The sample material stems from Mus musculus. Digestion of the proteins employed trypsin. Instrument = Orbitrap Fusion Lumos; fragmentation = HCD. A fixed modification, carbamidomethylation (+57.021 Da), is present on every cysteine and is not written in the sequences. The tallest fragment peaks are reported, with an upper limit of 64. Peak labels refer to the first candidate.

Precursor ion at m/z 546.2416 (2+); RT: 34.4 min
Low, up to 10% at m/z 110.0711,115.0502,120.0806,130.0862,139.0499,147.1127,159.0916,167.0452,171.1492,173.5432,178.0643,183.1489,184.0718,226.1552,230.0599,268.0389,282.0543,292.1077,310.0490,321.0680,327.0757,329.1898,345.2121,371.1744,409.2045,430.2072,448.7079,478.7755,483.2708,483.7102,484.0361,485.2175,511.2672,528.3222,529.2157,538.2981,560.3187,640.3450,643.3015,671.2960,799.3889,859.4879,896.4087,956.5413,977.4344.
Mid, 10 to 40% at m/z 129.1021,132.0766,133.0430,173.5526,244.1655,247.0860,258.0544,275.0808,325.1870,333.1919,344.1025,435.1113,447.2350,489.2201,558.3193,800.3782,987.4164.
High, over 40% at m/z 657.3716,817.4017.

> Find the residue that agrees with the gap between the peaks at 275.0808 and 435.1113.
A difference of 160.0305 is observed; it matches cysteine (C) with carbamidomethylation, residue mass 160.0306.

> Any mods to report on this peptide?
No modification to report.

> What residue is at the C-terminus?
Lysine [K].

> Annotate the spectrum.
{"y1-H2O": 129.1021, "y1-NH3": 130.0862, "C(cam) immonium": 133.0430, "y1": 147.1127, "W immonium": 159.0916, "a2": 247.0860, "b2-NH3": 258.0544, "b2": 275.0808, "int(CC)": 321.0680, "int(PLN)": 325.1870, "y5²⁺": 329.1898, "y2": 333.1919, "int(CPL)": 371.1744, "y6²⁺": 409.2045, "y3-NH3": 430.2072, "b3": 435.1113, "y3": 447.2350, "int(CPLN)": 485.2175, "y7²⁺": 489.2201, "int(PLNW)": 511.2672, "y4": 560.3187, "y5-NH3": 640.3450, "y5": 657.3716, "y6-NH3": 800.3782, "y6": 817.4017, "y7": 977.4344}

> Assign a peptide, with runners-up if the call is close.
NCCPLNWK (0.99)

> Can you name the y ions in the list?
y1, y2, y3, y4, y5, y6 and y7.

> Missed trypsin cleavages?
It has none.